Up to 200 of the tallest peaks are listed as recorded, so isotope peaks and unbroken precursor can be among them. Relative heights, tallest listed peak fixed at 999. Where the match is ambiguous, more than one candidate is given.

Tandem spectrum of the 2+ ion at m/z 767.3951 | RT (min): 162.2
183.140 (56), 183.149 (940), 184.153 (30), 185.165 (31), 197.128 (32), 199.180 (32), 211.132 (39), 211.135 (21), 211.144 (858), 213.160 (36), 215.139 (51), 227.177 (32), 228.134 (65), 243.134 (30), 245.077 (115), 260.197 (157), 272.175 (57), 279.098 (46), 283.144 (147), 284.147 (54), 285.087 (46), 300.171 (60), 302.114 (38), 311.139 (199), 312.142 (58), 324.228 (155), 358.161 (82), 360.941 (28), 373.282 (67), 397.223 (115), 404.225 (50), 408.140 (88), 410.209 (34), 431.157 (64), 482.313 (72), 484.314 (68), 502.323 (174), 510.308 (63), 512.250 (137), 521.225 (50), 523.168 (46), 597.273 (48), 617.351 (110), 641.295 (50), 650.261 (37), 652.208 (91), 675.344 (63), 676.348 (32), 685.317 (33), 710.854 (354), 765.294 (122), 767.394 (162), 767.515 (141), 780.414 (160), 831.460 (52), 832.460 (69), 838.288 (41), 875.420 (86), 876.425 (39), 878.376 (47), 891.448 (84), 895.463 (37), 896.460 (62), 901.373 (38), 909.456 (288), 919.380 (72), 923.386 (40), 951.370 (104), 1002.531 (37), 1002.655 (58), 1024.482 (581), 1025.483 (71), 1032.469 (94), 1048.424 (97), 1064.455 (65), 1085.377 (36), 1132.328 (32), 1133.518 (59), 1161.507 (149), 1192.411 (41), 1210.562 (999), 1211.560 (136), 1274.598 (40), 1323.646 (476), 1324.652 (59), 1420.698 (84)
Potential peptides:
1. LPLWDEYDELIK - 99%
Modified residues: none
Molecular formula: C73H108N14O22
Monoisotopic mass: 1532.7763 Da
Mass error: -0.4 ppm
Share of listed intensity explained: 76%
Bonds covered: 10 of 11
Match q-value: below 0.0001
Source protein: Probable cytosol aminopeptidase (pepA, Q8KD74)
Precursor neutral mass: 1532.776 Da
Labelled peaks: 183.149 is a2, 184.153 is a2 iso1, 199.180 is LI-28 internal, 211.144 is b2, 215.139 is EL-28 internal, 227.177 is LI internal, 243.134 is EL internal, 245.077 is DE internal, 260.197 is y2, 272.175 is LW-28 internal, 279.098 is YD internal, 300.171 is LW internal, 302.114 is WD internal, 324.228 is b3, 358.161 is DEL internal, 373.282 is y3, 397.223 is PLW internal, 408.140 is DEY internal, 431.157 is WDE internal, 482.313 is a4, 484.314 is y4-18, 502.323 is y4, 510.308 is b4, 512.250 is PLWD internal, 521.225 is YDEL internal, 523.168 is DEYD internal, 597.273 is y9-17^2, 617.351 is y5, 641.295 is PLWDE internal, 710.854 is y11^2, 767.394 is parent^2, 780.414 is y6, 891.448 is y7-18, 909.456 is y7, 1024.482 is y8, 1025.483 is y8 iso1, 1032.469 is b8, 1133.518 is a9, 1161.507 is b9, 1210.562 is y9, 1211.560 is y9 iso1, 1274.598 is b10, 1323.646 is y10, 1324.652 is y10 iso1, 1420.698 is y11

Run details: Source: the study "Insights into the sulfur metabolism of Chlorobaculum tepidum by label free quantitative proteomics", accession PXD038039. Material from Chlorobaculum tepidum TLS was analysed. Experimental condition: material: whole cell lysate; time: 20 hours post incubation. Digestion of the proteins employed trypsin. Fragmentation mode: HCD.